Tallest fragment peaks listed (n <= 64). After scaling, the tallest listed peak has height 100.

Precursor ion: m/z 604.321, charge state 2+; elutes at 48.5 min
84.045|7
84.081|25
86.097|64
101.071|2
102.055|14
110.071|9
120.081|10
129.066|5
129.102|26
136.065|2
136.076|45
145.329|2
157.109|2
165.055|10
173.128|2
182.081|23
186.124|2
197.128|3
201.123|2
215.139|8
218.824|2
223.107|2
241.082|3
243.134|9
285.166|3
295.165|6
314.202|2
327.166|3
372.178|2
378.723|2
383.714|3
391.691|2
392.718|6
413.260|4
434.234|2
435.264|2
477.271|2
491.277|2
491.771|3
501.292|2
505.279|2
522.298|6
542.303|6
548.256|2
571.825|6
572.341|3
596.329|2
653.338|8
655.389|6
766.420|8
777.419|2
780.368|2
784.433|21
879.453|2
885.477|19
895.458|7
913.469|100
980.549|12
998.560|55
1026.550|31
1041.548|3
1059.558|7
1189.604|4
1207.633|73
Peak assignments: b7 = 913.469, prec = 1207.633, imm. L/I = 86.097, a8 = 998.560, imm. Y = 136.076, b8 = 1026.550, imm. K-NH3 = 84.081, y1 = 182.081, b6 = 784.433, a7 = 885.477, imm. E = 102.055, int. EL = 243.134, int. EL-CO = 215.139, b6-H2O = 766.420, b7-H2O = 895.458, imm. E-H2O = 84.045, b4 = 542.303, y2 = 295.165, b5 = 655.389, b6^2+ = 392.718, b3 = 413.260, b2 = 285.166, b6-H2O^2+ = 383.714, imm. Q = 101.071, int. ELE = 372.178
Suggested sequence: RQKELEEIY - 99%
Modified residues: none
Calculated monoisotopic mass: 1206.6245 Da
Intensity explained: 77%
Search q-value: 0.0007
Measured neutral mass: 1206.627 Da

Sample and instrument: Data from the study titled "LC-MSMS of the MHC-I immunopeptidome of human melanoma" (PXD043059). Organism: Homo sapiens. Conditions of this sample: extract: MHC class I immunoprecipitated peptides. The spectra come from peptides that were not subjected to protease digestion. For these measurements the instrument was orbitrap.